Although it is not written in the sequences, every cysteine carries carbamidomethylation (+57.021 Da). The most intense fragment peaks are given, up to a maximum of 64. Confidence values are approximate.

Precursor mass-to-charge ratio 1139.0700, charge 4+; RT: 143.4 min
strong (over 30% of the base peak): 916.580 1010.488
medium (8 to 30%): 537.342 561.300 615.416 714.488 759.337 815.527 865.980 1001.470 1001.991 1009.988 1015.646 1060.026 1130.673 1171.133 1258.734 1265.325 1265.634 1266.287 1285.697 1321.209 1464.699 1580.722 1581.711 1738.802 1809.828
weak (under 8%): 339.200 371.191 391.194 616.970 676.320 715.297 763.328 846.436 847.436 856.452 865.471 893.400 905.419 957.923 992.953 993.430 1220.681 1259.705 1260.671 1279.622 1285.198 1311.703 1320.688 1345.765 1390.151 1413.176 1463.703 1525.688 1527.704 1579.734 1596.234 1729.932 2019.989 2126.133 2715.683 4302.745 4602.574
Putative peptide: LEQCEVPEREEQEQQAEVSKPTPTPEGTSQDVTTVTLLLR at M+1
ID confidence: 0.85
Mods: only the fixed ones
Elemental formula: C191H315N53O73S
Theoretical neutral mass: 4551.2286 Da
Bond coverage: 16 of 39
Species: Homo sapiens
Labelled peaks: [(916.580, "y8+"), (1015.646, "y9+"), (1130.673, "y10+"), (615.416, "y5+"), (815.527, "y7+"), (1285.697, "y24++ isotope"), (1171.133, "y22++"), (759.337, "b6+"), (1809.828, "b32-H2O++"), (865.980, "y16++ isotope"), (1265.325, "y34+++"), (1258.734, "y11+"), (714.488, "y6+"), (865.471, "y16++"), (1345.765, "y12+"), (1320.688, "y25++"), (2126.133, "y20+"), (1729.932, "y16+"), (1311.703, "y25-H2O++"), (1285.198, "y24++"), (371.191, "b3+"), (856.452, "y16-H2O++"), (1220.681, "y23++")]

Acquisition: The sample analysed here came from Homo sapiens. Conditions of this sample: material: saphenous vein tissue; clinical group: normal saphenous vein; extract: 0.5 M NaCl extract. Peptides were generated by digestion with trypsin. Fragmentation: HCD.